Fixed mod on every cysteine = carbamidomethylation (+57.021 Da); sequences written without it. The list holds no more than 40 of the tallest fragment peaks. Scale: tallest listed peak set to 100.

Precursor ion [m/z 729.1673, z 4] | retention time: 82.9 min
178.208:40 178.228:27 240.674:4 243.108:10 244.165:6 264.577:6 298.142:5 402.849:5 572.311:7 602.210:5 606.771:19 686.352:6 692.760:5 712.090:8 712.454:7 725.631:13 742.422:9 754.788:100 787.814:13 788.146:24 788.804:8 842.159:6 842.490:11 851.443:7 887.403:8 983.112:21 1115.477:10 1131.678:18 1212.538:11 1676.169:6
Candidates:
#1 AGNFYVPAEPKLAFVIRIRGINGVSPK | 0.60
Measured neutral mass: 2912.640 Da
Fragment annotation: 243.108 = b3 | 244.165 = y2 | 298.142 = internal PAE | 754.788 = y21(3+) | 787.814 = y22(3+) | 788.146 = y22(3+) M+1 | 842.159 = y23(3+) | 842.490 = y23(3+) M+1 | 983.112 = y18(2+) | 1131.678 = y21(2+)

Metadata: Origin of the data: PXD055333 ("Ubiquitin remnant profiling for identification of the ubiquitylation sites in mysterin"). The sample material stems from Homo sapiens. Sample details: strain: HEK293T; material: cells; genotype: mysterin RING finger mutant (H4014N) overexpression; extract: K-ε-GG ubiquitin remnant peptide enrichment. Proteolysis: trypsin. Recorded with HCD fragmentation (instrument: Orbitrap Fusion Lumos).